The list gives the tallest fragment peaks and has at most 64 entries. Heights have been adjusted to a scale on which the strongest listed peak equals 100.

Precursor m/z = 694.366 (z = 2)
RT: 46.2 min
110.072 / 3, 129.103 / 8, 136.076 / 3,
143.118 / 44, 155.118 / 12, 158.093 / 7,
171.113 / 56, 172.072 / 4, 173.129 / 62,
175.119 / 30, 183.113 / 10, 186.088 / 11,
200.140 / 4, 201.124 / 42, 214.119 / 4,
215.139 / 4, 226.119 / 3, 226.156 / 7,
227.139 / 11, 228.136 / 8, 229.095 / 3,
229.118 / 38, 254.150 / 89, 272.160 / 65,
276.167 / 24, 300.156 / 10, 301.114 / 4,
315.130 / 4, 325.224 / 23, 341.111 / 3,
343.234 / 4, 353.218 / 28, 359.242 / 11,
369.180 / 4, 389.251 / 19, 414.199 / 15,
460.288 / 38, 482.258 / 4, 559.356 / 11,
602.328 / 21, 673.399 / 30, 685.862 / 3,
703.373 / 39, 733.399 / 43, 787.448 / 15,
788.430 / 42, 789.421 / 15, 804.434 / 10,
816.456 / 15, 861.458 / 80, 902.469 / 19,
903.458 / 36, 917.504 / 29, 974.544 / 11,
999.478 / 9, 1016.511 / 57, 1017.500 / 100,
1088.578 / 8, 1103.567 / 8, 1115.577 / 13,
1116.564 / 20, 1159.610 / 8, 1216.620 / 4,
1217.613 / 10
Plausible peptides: {"LGNGETLTGADLAR": "95%"}
Mods: none
Share of listed intensity explained: 20%
Cleavages seen: 8 of 13
Protein: DNA gyrase subunit B (gyrB, A1AZ36)
Protein positions: 583-596
Organism: Paracoccus denitrificans
Neutral mass: 1386.717 Da
Stretches of unproven order: L1-G2, G4-E5, G9-D11, L12-A13
Labelled peaks: 171.113 b2 | 143.118 a2 | 703.373 y7 | 175.119 y1 | 917.504 y9 | 602.328 y6 | 816.456 y8 | 359.242 y3 | 1217.613 y12 | 1103.567 y11 | 158.093 y1-NH3
Looks chimeric with: GLTVNDNNVALTR, charge 2, m/z 693.87; its peaks: 272.160 b3 | 276.167 y2 | 389.251 y3 | 460.288 y4 | 559.356 y5 | 673.399 y6 | 902.469 y8 | 1016.511 y9 | 1115.577 y10

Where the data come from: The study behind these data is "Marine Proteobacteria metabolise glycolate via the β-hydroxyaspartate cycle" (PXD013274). Species: Paracoccus denitrificans PD1222. Conditions of this sample: strain: PD1222; material: cells; time: mid-exponential phase; extract: SDS lysate, tryptic peptides (SP3). The sample was digested using trypsin. MS/MS acquired on Q Exactive.